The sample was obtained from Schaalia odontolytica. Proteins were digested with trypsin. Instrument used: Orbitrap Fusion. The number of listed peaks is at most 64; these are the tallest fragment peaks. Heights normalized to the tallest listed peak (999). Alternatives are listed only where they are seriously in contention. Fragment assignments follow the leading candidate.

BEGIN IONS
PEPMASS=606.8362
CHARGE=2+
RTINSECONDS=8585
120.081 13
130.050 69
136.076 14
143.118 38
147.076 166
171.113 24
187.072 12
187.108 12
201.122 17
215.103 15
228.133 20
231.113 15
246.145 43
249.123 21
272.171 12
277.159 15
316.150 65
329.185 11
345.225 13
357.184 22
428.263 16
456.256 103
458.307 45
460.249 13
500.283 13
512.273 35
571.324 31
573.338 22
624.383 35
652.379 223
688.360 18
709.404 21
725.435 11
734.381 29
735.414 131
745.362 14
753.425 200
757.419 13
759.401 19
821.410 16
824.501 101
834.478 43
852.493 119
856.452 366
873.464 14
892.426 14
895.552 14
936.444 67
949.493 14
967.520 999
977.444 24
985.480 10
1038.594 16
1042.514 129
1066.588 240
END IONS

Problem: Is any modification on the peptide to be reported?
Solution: Negative.

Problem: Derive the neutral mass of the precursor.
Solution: The neutral mass is 1211.658 Da, from (m/z − 1.00728) × 2.

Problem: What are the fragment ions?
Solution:
| m/z | ion |
|---|---|
| 130.050 | y1-NH3 |
| 147.076 | y1 |
| 187.108 | VD-CO internal |
| 201.122 | VT internal |
| 215.103 | VD internal |
| 228.133 | y2-H2O |
| 246.145 | y2 |
| 277.159 | b5++ |
| 316.150 | TVD internal |
| 357.184 | b3 |
| 428.263 | a4 |
| 456.256 | b4 |
| 512.273 | PVTVD internal |
| 624.383 | a6 |
| 652.379 | b6 |
| 725.435 | a7 |
| 735.414 | b7-H2O |
| 753.425 | b7 |
| 824.501 | a8 |
| 834.478 | b8-H2O |
| 852.493 | b8 |
| 967.520 | b9 |
| 1038.594 | a10 |
| 1066.588 | b10 |

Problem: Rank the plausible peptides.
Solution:
  RAEVPVTVDVQ	0.99

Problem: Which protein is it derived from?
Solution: Small ribosomal subunit protein uS4 (rpsD, A0A2I1I2R6), residues 189 to 199.

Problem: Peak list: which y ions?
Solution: y1 and y2.

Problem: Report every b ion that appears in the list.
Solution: b3, b4, b5, b6, b7, b8, b9 and b10.